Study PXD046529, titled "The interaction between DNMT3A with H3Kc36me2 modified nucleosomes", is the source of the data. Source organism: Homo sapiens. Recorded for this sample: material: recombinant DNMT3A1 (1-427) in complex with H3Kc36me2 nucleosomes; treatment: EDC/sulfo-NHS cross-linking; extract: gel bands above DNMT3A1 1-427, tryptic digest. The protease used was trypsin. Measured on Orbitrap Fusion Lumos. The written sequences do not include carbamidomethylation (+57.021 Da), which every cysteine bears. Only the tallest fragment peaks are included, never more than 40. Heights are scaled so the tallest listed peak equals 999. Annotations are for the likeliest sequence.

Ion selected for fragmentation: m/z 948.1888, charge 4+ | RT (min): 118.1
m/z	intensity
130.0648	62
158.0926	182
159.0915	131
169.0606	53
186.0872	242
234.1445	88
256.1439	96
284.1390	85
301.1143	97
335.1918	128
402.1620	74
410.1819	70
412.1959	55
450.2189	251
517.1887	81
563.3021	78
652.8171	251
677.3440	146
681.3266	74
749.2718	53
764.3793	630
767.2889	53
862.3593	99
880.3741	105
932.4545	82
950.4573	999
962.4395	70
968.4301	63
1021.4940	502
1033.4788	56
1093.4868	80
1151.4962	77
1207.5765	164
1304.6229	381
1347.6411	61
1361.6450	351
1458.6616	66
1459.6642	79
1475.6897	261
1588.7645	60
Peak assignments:
158.09 → a2
169.06 → b2-NH3
186.09 → b2
234.14 → y2
256.14 → int PW-CO
284.14 → int PW
301.11 → b3
335.19 → y3
402.16 → b4
412.20 → int GPWA
450.22 → y4
517.19 → b5
563.30 → y5
652.82 → y11^2
677.34 → y6
681.33 → y12^2
749.27 → b7-H2O
764.38 → y7
767.29 → b7
862.36 → b8-H2O
880.37 → b8
932.45 → y8-H2O
950.46 → y8
1021.49 → y9
1207.58 → y10
1304.62 → y11
1361.65 → y12
1458.66 → y13-NH3
1459.66 → y13-NH3+i
1475.69 → y13
1588.76 → y14
Interpretation: NADTDYSIAEAAFNKGETAMTINGPWAWSNIDTSK - confident
Elemental formula: C165H245N43O58S | Calculated mass: 3788.7264 Da | Precursor error: -0.1 ppm | From protein: Maltose/maltodextrin-binding periplasmic protein (malE, P0AEX9) | Position in protein: 231-265 | Organism: Escherichia coli | Neutral mass: 3788.726 Da | Termini: one end was not made by the enzyme